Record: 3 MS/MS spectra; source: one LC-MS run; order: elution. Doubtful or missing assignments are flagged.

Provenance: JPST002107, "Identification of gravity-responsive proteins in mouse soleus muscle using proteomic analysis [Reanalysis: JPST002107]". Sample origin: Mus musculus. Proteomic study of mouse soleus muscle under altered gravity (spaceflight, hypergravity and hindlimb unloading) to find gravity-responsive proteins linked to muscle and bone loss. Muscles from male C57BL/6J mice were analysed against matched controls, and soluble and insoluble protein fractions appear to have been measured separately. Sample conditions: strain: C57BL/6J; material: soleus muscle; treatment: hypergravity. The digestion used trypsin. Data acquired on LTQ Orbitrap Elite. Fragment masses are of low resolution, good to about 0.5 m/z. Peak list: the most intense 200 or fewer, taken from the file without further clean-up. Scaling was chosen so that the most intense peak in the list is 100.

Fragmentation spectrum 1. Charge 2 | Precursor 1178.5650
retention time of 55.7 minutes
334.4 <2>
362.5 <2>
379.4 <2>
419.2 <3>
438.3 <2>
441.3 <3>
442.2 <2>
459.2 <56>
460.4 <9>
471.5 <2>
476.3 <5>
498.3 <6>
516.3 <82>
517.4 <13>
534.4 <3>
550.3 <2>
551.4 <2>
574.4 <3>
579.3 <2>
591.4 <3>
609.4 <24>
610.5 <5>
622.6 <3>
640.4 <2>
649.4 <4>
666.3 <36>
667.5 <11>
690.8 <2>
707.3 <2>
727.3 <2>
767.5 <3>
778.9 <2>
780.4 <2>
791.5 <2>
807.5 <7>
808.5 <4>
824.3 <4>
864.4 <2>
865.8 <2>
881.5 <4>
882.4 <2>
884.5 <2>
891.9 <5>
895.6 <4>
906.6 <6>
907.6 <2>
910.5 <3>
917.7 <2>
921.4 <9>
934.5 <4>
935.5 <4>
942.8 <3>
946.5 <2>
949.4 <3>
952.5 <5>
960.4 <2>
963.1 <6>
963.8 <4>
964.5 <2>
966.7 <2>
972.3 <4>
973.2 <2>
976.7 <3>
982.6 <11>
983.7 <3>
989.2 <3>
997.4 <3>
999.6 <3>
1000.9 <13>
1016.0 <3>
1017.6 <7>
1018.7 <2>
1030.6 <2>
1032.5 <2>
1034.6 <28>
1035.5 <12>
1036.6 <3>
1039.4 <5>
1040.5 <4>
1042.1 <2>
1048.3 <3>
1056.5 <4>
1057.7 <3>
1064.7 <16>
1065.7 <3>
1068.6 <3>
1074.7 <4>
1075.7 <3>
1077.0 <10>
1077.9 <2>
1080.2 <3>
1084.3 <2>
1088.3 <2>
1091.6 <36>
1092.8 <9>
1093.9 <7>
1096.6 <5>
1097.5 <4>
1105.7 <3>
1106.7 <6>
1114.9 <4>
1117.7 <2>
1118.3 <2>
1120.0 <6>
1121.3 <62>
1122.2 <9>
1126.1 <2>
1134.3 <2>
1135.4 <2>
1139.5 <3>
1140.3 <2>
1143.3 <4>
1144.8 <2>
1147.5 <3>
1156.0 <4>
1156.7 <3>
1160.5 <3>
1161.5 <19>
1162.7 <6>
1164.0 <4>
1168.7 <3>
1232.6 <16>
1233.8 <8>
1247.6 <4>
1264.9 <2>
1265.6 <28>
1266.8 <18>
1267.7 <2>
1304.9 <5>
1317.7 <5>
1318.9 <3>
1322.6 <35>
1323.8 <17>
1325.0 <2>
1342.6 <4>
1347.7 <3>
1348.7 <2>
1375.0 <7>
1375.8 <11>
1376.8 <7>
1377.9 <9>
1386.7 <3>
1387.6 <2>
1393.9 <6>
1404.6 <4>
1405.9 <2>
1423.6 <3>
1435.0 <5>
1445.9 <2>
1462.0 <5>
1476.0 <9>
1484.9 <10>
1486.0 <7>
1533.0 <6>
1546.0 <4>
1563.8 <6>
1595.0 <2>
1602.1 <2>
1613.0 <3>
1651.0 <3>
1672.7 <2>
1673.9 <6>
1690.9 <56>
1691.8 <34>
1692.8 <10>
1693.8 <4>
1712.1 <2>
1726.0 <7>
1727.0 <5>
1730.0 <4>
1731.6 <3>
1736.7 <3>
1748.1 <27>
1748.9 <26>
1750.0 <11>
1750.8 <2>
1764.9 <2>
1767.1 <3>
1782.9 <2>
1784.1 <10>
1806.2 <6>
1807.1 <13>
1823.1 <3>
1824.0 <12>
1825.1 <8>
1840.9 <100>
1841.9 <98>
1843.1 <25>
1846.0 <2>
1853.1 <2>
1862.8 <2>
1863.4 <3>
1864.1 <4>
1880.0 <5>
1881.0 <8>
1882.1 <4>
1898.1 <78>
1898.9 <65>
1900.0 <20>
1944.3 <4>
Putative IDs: unassigned

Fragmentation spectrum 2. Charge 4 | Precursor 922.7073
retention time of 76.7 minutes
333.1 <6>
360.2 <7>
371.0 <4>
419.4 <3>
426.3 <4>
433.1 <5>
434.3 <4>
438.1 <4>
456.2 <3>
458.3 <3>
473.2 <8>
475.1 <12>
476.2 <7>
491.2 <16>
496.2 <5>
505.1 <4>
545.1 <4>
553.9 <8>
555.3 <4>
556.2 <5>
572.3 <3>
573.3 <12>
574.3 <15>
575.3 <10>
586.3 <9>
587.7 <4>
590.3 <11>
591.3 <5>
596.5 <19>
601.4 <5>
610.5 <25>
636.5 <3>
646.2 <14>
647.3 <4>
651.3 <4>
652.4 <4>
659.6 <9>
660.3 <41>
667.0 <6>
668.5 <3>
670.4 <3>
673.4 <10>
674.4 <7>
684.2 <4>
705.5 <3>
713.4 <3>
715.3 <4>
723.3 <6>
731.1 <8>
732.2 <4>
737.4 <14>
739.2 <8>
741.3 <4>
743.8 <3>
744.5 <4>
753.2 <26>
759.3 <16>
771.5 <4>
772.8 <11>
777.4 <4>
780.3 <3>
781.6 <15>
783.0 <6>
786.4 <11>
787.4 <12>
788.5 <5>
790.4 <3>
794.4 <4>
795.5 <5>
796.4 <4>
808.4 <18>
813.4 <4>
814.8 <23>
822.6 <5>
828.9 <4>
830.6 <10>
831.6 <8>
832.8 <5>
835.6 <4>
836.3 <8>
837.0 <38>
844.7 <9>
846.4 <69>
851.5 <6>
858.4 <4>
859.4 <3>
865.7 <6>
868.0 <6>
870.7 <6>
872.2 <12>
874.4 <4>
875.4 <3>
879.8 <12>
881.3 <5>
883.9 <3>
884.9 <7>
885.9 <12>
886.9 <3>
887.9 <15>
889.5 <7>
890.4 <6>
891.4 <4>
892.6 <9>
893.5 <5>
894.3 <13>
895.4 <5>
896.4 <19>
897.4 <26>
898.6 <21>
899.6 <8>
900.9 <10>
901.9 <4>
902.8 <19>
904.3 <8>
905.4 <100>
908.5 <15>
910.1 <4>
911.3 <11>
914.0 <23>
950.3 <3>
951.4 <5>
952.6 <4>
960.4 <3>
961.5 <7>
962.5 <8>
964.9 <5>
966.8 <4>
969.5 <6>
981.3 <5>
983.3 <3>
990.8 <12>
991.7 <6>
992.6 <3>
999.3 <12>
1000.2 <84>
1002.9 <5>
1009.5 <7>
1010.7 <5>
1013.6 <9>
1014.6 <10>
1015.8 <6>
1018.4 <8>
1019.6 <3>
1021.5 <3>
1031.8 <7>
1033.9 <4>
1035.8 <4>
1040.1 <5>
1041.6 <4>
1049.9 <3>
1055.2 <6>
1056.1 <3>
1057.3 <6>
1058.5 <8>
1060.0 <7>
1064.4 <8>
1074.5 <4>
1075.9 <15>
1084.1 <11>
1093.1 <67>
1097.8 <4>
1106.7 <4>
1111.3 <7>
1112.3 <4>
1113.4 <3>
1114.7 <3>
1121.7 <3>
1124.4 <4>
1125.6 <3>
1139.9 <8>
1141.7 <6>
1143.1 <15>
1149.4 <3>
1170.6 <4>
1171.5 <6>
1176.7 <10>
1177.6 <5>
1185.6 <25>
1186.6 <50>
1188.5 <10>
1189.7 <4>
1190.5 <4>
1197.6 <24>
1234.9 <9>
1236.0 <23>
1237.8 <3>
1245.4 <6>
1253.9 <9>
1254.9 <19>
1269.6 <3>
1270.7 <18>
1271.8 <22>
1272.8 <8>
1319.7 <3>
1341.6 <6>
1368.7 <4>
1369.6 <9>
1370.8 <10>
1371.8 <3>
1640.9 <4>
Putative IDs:
* SGARVDHQTGPIVWGEPGTNGQHAFYQLIHQ(deam)GTK - long shot
* SGARVDHQTGPIVWGEPGTNGQHAFYQ(deam)LIHQGTK - long shot
* SGARVDHQTGPIVWGEPGTN(deam)GQHAFYQLIHQGTK - long shot
* SGARVDHQTGPIVWGEPGTNGQ(deam)HAFYQLIHQGTK - long shot
Annotated peaks (first sequence):
- 786.4: y13^2
- 872.2: y15^2
- 1185.6: y21^2
- 586.3: b6
- 723.3: b7
- 851.5: b8
- 1009.5: b10
- 553.9: b11^2
- 610.5: b12^2
- 660.3: b13^2
- 753.2: b14^2
- 781.6: b15^2
- 846.4: b16^2
- 908.5: y8-NH3
- 837.0: b16-H2O^2

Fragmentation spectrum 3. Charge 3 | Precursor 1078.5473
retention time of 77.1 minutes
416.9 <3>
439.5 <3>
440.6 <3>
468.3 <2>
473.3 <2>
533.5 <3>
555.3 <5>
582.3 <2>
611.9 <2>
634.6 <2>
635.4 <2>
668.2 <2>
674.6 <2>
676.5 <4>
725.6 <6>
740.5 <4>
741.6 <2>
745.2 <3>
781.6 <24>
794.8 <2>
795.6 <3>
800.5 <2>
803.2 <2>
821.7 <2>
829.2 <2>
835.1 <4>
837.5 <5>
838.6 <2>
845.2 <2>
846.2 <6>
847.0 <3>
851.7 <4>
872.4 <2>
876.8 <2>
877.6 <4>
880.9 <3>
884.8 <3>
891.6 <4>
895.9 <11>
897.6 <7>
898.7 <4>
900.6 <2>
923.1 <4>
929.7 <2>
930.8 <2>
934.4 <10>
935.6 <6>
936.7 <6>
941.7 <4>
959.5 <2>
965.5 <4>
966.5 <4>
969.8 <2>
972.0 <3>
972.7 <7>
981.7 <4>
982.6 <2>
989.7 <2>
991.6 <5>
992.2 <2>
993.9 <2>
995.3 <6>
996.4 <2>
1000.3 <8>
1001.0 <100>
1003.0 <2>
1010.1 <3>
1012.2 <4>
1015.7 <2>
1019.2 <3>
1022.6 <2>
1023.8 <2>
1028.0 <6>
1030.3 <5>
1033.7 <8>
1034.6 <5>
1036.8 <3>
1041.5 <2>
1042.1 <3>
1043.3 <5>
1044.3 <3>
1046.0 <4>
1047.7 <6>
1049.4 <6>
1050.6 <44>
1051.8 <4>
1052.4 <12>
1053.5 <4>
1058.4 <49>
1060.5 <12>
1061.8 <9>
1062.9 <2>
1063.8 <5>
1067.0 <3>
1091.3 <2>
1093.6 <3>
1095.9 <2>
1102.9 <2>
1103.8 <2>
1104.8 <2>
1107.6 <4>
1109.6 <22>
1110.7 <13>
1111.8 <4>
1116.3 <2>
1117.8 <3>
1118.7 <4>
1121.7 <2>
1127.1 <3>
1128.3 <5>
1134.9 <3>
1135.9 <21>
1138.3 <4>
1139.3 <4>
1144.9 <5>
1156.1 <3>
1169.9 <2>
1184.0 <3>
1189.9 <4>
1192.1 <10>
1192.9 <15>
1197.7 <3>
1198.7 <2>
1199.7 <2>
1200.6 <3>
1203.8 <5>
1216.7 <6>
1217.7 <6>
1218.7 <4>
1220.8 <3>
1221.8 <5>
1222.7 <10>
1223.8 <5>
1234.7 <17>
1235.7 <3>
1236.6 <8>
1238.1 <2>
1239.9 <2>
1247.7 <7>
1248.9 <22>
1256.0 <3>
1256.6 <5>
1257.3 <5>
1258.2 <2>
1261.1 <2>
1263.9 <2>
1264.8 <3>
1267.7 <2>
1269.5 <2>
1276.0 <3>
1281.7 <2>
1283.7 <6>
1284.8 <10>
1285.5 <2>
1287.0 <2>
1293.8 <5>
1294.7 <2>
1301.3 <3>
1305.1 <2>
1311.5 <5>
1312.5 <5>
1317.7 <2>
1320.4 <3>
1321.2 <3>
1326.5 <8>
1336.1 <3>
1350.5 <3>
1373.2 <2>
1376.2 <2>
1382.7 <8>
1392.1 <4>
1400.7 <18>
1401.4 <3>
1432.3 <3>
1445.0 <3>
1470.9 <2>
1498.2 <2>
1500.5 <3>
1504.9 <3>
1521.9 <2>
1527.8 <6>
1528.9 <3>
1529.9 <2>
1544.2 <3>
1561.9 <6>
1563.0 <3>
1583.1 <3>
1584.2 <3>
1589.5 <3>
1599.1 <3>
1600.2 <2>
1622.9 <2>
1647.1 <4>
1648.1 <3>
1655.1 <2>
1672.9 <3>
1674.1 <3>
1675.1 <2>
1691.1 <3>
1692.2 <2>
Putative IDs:
* YASIC(cam)QQNGIVPIVEPEILPDGDH(cam)DLKR - long shot
* YASIC(cam)QQNGIVPIVEPEILPDGDHDLK(cam)R - long shot
* YASIC(cam)QQNGIVPIVEPEILPDGDHD(cam)LKR - long shot
* YASIC(cam)QQNGIVPIVEPEILPDGD(cam)HDLKR - long shot
Annotated peaks (first sequence):
- 725.6: y5
- 897.6: y7
- 1109.6: y9
- 1222.7: y10
- 1561.9: y13
- 781.6: y13^2
- 895.9: y15^2
- 1192.1: y21^2
- 965.5: b8
- 1022.6: b9
- 1234.7: b11
- 1001.0: y17^2 or y26^3
- 1400.7: y24^2 or b25-H2O^2
- 898.7: y7 iso1
- 1110.7: y9 iso1
- 1223.8: y10 iso1
- 1235.7: b11 iso1
- 1563.0: y13 iso1